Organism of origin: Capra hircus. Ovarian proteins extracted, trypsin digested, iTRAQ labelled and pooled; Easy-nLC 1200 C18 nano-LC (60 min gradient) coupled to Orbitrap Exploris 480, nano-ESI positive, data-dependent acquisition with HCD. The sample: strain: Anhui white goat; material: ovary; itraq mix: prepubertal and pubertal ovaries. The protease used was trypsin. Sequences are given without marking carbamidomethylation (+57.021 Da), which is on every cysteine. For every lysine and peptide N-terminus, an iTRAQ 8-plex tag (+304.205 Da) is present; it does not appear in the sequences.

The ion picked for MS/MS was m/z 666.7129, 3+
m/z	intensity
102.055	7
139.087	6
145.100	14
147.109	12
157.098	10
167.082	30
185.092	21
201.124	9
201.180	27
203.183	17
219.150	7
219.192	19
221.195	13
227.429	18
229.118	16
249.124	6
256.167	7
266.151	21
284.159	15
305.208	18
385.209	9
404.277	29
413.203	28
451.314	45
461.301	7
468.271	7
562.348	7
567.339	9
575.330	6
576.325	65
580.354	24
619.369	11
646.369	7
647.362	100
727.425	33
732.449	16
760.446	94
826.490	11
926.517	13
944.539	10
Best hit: VGDAIPSVEVFEK (very strong, 99%)
Modifications: only the fixed ones | Formula: C77[13C]14H148N20[15N]2O27 | Mass error: -6.3 ppm | Order not shown by the fragments: P6-E9
Ions assigned: 102.055 = E immonium; 157.098 = internal-PS-CO; 167.082 = internal-PS-H2O; 185.092 = internal-PS; 229.118 = internal-VE; 284.159 = internal-PSV; 305.208 = whole tag; 404.277 = b1; 413.203 = internal-PSVE; 451.314 = y1; 461.301 = b2; 562.348 = y2-H2O; 576.325 = b3; 580.354 = y2; 619.369 = a4; 647.362 = b4; 727.425 = y3; 732.449 = a5; 760.446 = b5; 826.490 = y4; 926.517 = b7-H2O